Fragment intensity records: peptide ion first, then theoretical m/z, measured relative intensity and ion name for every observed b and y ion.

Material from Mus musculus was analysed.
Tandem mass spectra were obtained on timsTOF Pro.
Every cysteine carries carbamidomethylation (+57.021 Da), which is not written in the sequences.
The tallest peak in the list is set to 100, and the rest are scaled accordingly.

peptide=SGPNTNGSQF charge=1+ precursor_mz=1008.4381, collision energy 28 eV
{457.204, 63} b5
{552.241, 59} y5
{571.247, 70} b6
{628.269, 100} b7
{715.301, 65} b8
{843.359, 30} b9
{864.385, 51} y8

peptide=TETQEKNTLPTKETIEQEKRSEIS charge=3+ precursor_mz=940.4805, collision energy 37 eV
{553.278, 57} y9²⁺
{591.310, 60} y5
{660.344, 100} y11²⁺
{717.341, 38} b6
{719.405, 40} y6
{724.865, 57} y12²⁺
{750.881, 25} b13²⁺
{831.384, 36} b7
{848.447, 21} y7
{887.963, 65} y15²⁺
{922.468, 50} b16²⁺
{932.432, 21} b8
{976.506, 19} y8
{1045.516, 50} b9
{1052.050, 58} y18²⁺

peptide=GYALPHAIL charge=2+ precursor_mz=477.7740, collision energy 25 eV
{405.213, 15} b4
{550.335, 35} y5
{663.419, 100} y6
{710.362, 97} b7
{734.456, 85} y7

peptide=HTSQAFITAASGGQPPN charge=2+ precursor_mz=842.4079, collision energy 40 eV
{327.166, 100} y3
{454.204, 11} b4
{455.225, 11} y4
{512.246, 20} y5
{525.242, 19} b5
{569.268, 14} y6
{656.300, 26} y7
{672.310, 8} b6
{727.337, 22} y8
{785.394, 32} b7
{798.374, 29} y9
{886.442, 10} b8
{899.422, 9} y10
{957.479, 5} b9
{1028.516, 3} b10

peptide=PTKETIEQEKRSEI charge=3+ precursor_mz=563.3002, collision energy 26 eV
{316.690, 40} y5²⁺
{348.177, 30} y3
{456.245, 34} b4
{464.243, 37} b8²⁺
{509.762, 21} y8²⁺
{528.764, 29} b9²⁺
{557.293, 36} b5
{616.828, 56} y10²⁺
{632.373, 6} y5
{670.377, 17} b6
{670.862, 32} b11²⁺
{681.349, 36} y11²⁺
{745.396, 34} y12²⁺
{761.415, 5} y6
{778.899, 56} b13²⁺
{795.920, 100} y13²⁺
{799.420, 35} b7
{889.474, 15} y7
{1018.516, 12} y8

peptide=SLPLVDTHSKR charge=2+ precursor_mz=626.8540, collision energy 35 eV
{298.176, 37} b3
{303.214, 25} y2
{390.246, 30} y3
{411.260, 29} b4
{510.329, 26} b5
{527.305, 100} y4
{628.353, 95} y5
{743.379, 98} y6
{842.448, 68} y7
{863.462, 24} b8
{955.532, 33} y8
{1052.585, 71} y9
{1078.589, 30} b10

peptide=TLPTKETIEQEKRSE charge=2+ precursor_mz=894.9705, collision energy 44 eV
{312.192, 15} b3
{391.194, 64} y3
{413.239, 21} b4
{519.289, 62} y4
{541.334, 27} b5
{648.331, 42} y5
{670.377, 77} b6
{771.425, 41} b7
{776.390, 100} y6
{884.509, 29} b8
{905.432, 69} y7
{1013.551, 17} b9
{1018.516, 18} y8

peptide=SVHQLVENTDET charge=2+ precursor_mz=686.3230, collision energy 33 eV
{452.225, 50} b4
{565.309, 22} b5
{579.226, 100} y5
{664.378, 44} b6
{708.268, 19} y6
{793.420, 26} b7
{907.463, 71} b8
{1008.511, 41} b9

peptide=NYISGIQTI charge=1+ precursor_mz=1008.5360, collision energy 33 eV
{361.208, 60} y3
{391.198, 47} b3
{474.292, 67} y4
{478.230, 69} b4
{531.314, 43} y5
{535.251, 77} b5
{618.346, 86} y6
{648.335, 100} b6
{731.430, 69} y7
{776.394, 29} b7
{877.441, 87} b8
{894.493, 35} y8

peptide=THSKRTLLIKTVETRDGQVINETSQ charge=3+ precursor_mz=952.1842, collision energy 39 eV
{578.242, 55} y5
{589.872, 100} b10²⁺
{689.930, 56} b12²⁺
{691.326, 33} y6
{754.451, 58} b13²⁺
{790.394, 61} y7
{804.975, 68} b14²⁺
{1033.079, 47} b18²⁺
{1082.614, 50} b19²⁺